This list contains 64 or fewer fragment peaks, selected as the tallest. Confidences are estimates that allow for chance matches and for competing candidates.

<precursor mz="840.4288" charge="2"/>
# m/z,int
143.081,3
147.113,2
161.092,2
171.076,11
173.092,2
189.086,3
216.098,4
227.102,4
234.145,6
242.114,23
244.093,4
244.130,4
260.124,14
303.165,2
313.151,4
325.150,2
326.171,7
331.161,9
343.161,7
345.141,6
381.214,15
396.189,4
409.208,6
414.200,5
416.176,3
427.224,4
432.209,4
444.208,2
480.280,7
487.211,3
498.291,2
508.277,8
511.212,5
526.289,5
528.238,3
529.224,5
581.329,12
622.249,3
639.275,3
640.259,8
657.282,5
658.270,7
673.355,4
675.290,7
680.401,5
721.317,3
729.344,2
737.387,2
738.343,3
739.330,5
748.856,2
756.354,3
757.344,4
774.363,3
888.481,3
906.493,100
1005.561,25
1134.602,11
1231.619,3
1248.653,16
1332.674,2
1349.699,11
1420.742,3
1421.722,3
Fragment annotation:
147.113,y1 +K
234.145,y2 +S
381.214,y3 +F
480.280,y4 +V
581.329,y5 +T
680.401,y6 +V
906.493,y8 +PE
1005.561,y9 +V
1134.602,y10 +E
1248.653,y11 +N
1349.699,y12 +T
1420.742,y13 +A
189.086,b2 +ST
260.124,b3 +A
331.161,b4 +A
432.209,b5 +T
675.290,b7 +NE
774.363,b8 +V
888.481,y8-18
1231.619,y11-17
1332.674,y12-17
737.387,y14-18^2
171.076,b2-18
242.114,b3-18
313.151,b4-18
414.200,b5-18
528.238,b6-18
529.224,b6-17
657.282,b7-18
658.270,b7-17
756.354,b8-18
757.344,b8-17
161.092,a2
303.165,a4
143.081,int AA
173.092,int TA
216.098,int TN
227.102,int PE
244.093,int NE
244.130,int TAA
325.150,int NEV-18
326.171,int EVP
343.161,int NEV
345.141,int TNE
416.176,int ATNE
444.208,int TNEV
526.289,int PEVTV
673.355,int PEVTVF
Candidates, best first:
- STAATNEVPEVTVFSK, confident
Formula: C73H118N18O27
Precursor mass error: +1.0 ppm
Bond coverage: 13 of 15
Residues whose order the peaks leave open: S1-T2, P9-E10

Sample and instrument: This one is from Homo sapiens. These are HCD spectra.